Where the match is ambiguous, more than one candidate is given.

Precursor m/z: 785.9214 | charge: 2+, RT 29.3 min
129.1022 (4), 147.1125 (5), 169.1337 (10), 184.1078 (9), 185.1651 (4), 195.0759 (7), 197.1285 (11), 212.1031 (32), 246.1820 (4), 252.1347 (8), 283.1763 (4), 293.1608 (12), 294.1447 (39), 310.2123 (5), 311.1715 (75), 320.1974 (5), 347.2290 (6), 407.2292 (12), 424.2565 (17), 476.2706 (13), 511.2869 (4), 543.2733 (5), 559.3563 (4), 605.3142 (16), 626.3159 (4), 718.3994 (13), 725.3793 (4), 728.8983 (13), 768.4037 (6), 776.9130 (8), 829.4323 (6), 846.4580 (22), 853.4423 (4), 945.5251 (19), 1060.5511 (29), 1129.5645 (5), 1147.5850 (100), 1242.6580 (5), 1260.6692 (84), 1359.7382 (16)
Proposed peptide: NPVLSDVQIEETVK
Assignment confidence: high
Could also be: nothing close
Elemental formula: C68H115N17O25
Monoisotopic mass: 1569.8250 Da
Matched intensity: 95%
Bonds covered: 13 of 13
Protein match: Small ribosomal subunit protein bS6 (rpsF, F0RHN7)
Species: Cellulophaga lytica
Cleavage: one end was not made by the enzyme
Assigned peaks:
- 129.1022: y1-H2O+
- 147.1125: y1+
- 169.1337: int. PV-CO
- 184.1078: a2+
- 195.0759: b2-NH3+
- 197.1285: int. PV
- 212.1031: b2+
- 246.1820: y2+
- 283.1763: a3+
- 293.1608: b3-H2O+
- 294.1447: b3-NH3+
- 310.2123: int. PVL
- 311.1715: b3+
- 347.2290: y3+
- 407.2292: b4-NH3+
- 424.2565: b4+
- 476.2706: y4+
- 511.2869: b5+
- 605.3142: y5+
- 626.3159: b6+
- 718.3994: y6+
- 725.3793: b7+
- 728.8983: y13++
- 776.9130: prec-H2O++
- 829.4323: y7-NH3+
- 846.4580: y7+
- 853.4423: b8+
- 945.5251: y8+
- 1060.5511: y9+
- 1129.5645: y10-H2O+
- 1147.5850: y10+
- 1242.6580: y11-H2O+
- 1260.6692: y11+
- 1359.7382: y12+

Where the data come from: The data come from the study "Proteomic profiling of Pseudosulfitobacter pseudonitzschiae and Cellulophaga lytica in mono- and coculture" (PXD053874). The study's record names Cellulophaga lytica and Pseudosulfitobacter pseudonitzschiae. Sample conditions: material: cells from agar colonies; medium: RMAR agar (1.2% agar). The digestion used trypsin. Precursors were fragmented using HCD; instrument: Orbitrap Exploris 480.